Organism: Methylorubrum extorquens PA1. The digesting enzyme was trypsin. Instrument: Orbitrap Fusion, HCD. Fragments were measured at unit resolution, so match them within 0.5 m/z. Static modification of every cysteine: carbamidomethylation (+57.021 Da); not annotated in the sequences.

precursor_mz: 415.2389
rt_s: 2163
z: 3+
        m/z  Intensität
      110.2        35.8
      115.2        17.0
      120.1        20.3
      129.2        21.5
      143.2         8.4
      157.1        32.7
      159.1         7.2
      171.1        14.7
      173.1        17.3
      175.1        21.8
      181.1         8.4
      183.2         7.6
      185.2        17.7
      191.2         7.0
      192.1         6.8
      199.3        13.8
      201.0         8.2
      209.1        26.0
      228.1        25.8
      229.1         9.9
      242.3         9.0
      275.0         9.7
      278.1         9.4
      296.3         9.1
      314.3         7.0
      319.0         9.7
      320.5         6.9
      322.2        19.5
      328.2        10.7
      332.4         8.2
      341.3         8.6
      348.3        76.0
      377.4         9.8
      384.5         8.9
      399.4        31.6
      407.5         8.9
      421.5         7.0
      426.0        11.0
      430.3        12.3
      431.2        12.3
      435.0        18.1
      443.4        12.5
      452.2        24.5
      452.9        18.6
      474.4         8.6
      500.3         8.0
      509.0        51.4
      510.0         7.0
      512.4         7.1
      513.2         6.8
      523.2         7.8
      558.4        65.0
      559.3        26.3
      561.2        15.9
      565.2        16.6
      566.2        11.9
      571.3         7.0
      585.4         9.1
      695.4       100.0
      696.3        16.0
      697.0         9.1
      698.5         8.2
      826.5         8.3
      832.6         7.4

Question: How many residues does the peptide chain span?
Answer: Length: 12 residues.

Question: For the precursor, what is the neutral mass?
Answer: The value is 1242.695 Da, the product of (m/z − 1.00728) and 3.

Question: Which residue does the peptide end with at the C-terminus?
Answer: Arginine (R)

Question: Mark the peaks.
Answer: imm. H (110.2), y1-H2O (157.1), y1 (175.1), b2 (228.1), b3 or y3-H2O (341.3), y7²⁺ (348.3), y4 (430.3), b9²⁺ (443.4), y10²⁺ (509.0), y6 (558.4), y6+i (559.3), y11²⁺ (565.2), y7 (695.4), y7+i (696.3), y8 (832.6)

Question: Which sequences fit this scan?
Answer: [+43.0058]-ALLAHHGAALAR
P(correct): 85%
Alternatives: something unlisted (15%)